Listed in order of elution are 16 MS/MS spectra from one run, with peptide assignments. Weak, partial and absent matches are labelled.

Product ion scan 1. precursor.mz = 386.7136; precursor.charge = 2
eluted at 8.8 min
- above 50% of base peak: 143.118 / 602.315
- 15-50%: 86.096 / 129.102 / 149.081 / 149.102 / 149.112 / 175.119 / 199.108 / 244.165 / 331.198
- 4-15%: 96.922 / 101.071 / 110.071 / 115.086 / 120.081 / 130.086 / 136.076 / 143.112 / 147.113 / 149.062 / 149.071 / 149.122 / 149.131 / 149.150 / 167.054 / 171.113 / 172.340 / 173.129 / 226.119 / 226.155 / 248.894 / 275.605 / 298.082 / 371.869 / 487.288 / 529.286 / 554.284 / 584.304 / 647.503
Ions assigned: y1-H2O 129.102; y1-NH3 130.086; y1 147.113; a2 171.113; b2 199.108; y2-H2O 226.155; y2 244.165; y3 331.198
Possible identities: {"TPKDSPK": 0.35, "PKTDSPK": 0.10}

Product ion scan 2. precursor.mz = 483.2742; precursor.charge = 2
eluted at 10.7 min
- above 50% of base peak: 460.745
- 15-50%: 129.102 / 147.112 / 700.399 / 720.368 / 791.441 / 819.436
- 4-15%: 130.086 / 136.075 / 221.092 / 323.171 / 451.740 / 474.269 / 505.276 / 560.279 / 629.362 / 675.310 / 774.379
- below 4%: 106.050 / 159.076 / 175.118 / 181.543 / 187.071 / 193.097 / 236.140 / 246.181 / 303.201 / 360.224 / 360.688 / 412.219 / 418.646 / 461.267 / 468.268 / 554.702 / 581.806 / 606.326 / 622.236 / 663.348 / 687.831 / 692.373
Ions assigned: y1-H2O 129.102; y1-NH3 130.086; imm Y 136.075; y1 147.112; y2 246.181; y3 303.201; b6-H2O++ 323.171; y4 360.224; b7++ 360.688; precursor-H2O++ 474.269; b5 606.326; b6 663.348; a7 692.373; b7 720.368; a8 791.441; b8 819.436
Possible identities: {"VQKYSGGVK": 0.95}
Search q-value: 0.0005; Source protein: Isoform 3 of Putative disintegrin and metalloproteinase domain-containing protein 5 (ADAM5, Q6NVV9-3); Residues the ladder does not order: V1-S5

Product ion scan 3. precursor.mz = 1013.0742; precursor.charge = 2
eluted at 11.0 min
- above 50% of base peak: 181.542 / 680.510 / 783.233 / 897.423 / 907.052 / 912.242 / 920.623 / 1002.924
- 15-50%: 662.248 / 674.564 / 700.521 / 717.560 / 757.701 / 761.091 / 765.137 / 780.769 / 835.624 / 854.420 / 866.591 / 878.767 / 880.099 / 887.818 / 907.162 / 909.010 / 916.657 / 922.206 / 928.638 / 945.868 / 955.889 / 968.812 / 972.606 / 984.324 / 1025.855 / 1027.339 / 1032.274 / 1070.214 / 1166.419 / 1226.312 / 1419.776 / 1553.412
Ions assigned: none made
Possible identities: unknown

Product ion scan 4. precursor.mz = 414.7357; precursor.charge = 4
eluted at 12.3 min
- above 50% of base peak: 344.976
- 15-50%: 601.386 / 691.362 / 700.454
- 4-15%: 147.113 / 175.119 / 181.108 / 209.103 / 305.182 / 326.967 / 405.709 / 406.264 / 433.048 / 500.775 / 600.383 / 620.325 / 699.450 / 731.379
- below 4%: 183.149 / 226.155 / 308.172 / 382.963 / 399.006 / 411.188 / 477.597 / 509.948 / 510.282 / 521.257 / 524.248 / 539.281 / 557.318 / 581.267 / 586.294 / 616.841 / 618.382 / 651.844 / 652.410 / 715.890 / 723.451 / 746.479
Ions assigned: y1 147.113; b2 226.155; y12+++ 477.597; y13+++ 509.948; y13+++ M+1 510.282; b5 539.281; y10++ 616.841; y5 618.382; b12++ 691.362; y12++ 715.890; y6 746.479
Possible identities: {"KPPTDEELKETIKK": 0.99}
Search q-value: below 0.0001; Source protein: Protein DEK (DEK, P35659); Residues the ladder does not order: P3-T4, E6-L8, E10-I12
Looks chimeric with: HAVSEGTK, 2+, precursor 414.71. Ions: b2 209.103; y3 305.182; b3 308.172; y5 521.257; b5 524.248; b6 581.267; y6 620.325

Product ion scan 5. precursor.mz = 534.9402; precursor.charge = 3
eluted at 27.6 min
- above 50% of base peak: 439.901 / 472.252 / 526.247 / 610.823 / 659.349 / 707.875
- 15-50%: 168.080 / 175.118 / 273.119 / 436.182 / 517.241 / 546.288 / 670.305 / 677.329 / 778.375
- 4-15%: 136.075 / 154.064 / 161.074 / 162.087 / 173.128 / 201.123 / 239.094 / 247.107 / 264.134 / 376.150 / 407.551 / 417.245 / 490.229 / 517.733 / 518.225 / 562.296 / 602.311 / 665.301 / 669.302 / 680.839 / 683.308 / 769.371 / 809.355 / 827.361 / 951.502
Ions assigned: imm Y 136.075; y1 175.118; y11++ 680.839; y7 951.502
Possible identities: {"LESAHNPQQIYFR": 0.45}
Looks chimeric with: QYTMELER, 2+, precursor 535.25. Ions: y3 417.245; y4 546.288; y5 677.329; y6 778.375

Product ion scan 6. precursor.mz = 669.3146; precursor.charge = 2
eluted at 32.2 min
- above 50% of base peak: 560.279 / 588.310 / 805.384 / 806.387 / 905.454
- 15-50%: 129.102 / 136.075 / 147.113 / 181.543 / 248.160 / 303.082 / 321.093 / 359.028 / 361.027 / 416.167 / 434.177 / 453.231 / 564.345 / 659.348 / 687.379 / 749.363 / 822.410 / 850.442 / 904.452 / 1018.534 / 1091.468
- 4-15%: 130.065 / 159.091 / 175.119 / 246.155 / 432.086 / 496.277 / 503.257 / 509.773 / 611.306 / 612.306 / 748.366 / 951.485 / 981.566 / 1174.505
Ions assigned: none made
Possible identities: no reliable match

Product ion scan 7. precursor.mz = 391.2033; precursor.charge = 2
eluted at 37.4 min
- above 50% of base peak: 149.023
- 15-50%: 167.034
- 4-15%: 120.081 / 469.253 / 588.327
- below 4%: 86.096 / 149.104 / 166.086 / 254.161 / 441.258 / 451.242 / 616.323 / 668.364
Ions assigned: none made
Possible identities: unidentified

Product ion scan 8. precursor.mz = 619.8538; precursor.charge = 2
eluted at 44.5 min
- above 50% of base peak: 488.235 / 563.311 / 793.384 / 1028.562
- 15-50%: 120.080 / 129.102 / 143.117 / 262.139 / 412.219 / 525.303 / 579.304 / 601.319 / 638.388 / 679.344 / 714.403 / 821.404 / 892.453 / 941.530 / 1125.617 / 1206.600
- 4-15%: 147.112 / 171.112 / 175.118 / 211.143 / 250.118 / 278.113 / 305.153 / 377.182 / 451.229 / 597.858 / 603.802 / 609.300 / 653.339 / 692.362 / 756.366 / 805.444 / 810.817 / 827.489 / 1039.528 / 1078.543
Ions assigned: y1-H2O 129.102; y1 147.112; b2 211.143; y2 262.139; b4 412.219; y4 488.235; b5 525.303; y10++ 563.311; y5 601.319; b6 638.388; y6 714.403; y7 827.489; y8 941.530; y9 1028.562; y10 1125.617
Possible identities: {"IPSNILLPEDK": 0.99}
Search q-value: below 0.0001; Source protein: Protein MIS12 homolog (MIS12, Q9H081); Residues the ladder does not order: P8-E9

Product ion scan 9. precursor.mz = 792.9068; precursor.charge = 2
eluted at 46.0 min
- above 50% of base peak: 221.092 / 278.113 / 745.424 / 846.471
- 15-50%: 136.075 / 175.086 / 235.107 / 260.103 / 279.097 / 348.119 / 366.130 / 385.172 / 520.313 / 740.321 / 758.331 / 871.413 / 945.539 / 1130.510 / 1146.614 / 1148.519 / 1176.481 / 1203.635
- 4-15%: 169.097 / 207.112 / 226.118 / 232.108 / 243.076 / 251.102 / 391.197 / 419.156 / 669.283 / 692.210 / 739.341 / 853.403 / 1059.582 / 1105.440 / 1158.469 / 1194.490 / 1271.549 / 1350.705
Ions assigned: imm Y 136.075; a2 207.112; b2 235.107; y4 520.313; b7 739.341; y6 745.424; y7 846.471; y8 945.539; y9 1059.582; y10 1146.614; y11 1203.635; y12 1350.705
Possible identities: {"YAFGSNVTPQPYLK": 0.99}
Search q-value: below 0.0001; Source protein: Transcriptional adapter 1 (TADA1, Q96BN2); Residues the ladder does not order: Y1-A2, P9-Q10, P11-K14

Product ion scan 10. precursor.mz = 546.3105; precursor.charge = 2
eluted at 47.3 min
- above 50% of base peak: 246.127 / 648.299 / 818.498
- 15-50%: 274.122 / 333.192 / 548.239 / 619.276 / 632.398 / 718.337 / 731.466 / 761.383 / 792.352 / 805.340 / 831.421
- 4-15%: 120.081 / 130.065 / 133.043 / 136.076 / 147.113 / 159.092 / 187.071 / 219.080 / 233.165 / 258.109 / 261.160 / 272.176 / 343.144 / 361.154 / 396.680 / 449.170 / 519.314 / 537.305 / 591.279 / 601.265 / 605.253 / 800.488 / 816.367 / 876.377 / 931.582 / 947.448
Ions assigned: a1 133.043; y1 147.113; a2 246.127; b2 274.122; b3-H2O 343.144; b3 361.154; y5 519.314; precursor-H2O++ 537.305; y6 632.398; y7 731.466; y8-H2O 800.488; y8 818.498; y9 931.582
Possible identities: {"C(+57.02)LSVISLATK": 0.99}
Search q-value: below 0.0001; Source protein: Wings apart-like protein homolog (WAPL, Q7Z5K2); Residues the ladder does not order: S6-T9
Looks chimeric with: M(+15.99)ATEVAADALGEEWK, 3+, precursor 546.26. Ions: b2 219.080; y2 333.192; b4 449.170; b5 548.239; y4 591.279; b6 619.276; y5 648.299; y6 761.383; b8 805.340; b9 876.377; y8 947.448

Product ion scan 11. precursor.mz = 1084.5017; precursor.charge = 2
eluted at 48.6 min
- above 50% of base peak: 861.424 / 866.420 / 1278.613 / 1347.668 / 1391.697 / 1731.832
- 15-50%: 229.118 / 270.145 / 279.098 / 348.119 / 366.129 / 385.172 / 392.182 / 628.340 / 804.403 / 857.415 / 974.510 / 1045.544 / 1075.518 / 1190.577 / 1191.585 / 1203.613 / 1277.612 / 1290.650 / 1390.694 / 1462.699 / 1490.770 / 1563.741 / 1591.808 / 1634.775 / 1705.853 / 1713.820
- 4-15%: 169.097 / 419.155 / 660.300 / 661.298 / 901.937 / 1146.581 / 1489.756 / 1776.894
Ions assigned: none made
Possible identities: unassigned

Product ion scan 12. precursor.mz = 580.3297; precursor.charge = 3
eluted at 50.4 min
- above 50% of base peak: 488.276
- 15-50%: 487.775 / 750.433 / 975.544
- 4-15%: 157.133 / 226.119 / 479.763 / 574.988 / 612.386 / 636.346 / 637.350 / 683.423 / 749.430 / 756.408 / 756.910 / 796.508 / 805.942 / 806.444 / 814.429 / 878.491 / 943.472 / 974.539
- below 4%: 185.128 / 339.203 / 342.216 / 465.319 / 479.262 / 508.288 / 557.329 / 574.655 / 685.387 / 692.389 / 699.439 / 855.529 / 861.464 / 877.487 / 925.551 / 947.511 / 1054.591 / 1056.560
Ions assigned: y9++ 479.262; precursor-NH3+++ 574.655; precursor-NH3+++ M+1 574.988; y10 1054.591
Possible identities: {"FPAKIQPPLVEEATAK": 0.60, "LQNVQIALDYLRHR": 0.10}
Looks chimeric with: AIPQLQGYLR, 2+, precursor 579.84. Ions: b2 185.128; y4 508.288; y5 636.346; y6 749.430; y7 877.487; y8 974.539

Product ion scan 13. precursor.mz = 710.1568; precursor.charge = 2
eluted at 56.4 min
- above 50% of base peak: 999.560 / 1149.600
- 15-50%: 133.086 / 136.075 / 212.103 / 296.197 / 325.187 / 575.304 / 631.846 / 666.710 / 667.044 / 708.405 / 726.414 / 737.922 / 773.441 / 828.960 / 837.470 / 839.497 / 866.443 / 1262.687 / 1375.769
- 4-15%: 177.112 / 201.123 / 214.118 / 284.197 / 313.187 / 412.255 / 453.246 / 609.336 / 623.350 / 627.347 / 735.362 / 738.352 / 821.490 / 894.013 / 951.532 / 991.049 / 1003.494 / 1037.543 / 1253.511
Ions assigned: none made
Possible identities: no reliable match

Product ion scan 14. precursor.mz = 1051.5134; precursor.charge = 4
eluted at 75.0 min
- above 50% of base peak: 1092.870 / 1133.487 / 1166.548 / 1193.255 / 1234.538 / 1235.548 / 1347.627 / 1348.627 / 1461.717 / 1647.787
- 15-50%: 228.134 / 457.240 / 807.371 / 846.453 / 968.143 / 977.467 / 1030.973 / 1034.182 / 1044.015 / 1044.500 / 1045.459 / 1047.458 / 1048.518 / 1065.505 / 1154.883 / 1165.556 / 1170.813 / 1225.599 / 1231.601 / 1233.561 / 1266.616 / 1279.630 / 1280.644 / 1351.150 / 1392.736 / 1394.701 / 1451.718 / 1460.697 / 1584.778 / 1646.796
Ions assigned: none made
Possible identities: no confident match

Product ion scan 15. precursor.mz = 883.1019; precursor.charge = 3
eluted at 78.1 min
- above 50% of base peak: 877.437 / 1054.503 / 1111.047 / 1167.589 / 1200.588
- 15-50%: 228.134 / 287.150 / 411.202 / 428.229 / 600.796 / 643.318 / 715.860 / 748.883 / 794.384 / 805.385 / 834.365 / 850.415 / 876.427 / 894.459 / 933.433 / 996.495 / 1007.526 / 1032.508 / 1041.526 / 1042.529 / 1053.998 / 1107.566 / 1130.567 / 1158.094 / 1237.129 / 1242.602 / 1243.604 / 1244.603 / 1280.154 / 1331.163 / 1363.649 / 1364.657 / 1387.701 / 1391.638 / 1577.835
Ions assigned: a2 287.150; b3-NH3 411.202; b3 428.229; y10++ 600.796; b12-NH3++ 715.860; y6 834.365; precursor-NH3+++ 877.437; y7 933.433; y17++ 996.495; y18++ 1053.998; y20-H2O++ 1158.094; y10 1200.588; b21-NH3++ 1242.602; y11 1363.649; y11 M+1 1364.657
Possible identities: {"QWLIDQIDSGKYPGLVWENEEK": 0.90}
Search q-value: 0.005; Source protein: Interferon regulatory factor 4 (IRF4, Q15306); Residues the ladder does not order: Q1-L3, Q6-K11, P13-L15, W17-K22

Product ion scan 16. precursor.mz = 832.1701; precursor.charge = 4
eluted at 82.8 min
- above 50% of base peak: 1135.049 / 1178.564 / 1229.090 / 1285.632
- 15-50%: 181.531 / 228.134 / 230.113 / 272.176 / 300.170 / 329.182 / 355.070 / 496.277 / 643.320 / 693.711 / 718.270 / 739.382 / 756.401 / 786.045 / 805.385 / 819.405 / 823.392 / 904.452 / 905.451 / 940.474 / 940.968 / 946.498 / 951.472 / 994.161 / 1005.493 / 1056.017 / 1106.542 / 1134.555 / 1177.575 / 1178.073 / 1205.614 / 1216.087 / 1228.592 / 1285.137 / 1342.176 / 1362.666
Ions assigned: none made
Possible identities: unknown

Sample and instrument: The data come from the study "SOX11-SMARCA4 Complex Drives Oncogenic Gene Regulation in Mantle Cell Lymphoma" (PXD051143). In terms of species, the sample is from Homo sapiens. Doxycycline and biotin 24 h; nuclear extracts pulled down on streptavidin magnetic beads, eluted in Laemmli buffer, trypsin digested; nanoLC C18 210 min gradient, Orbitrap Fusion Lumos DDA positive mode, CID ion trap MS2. The sample: strain: JVM2; material: nuclear protein extract; genotype: BioID2 only (control); treatment: doxycycline 0.1 ug/mL and biotin 50 uM; time: 24 h; extract: streptavidin pull-down of biotinylated proteins. The proteins underwent trypsin digestion. The spectra come from Orbitrap Fusion Lumos, and fragmentation was by HCD.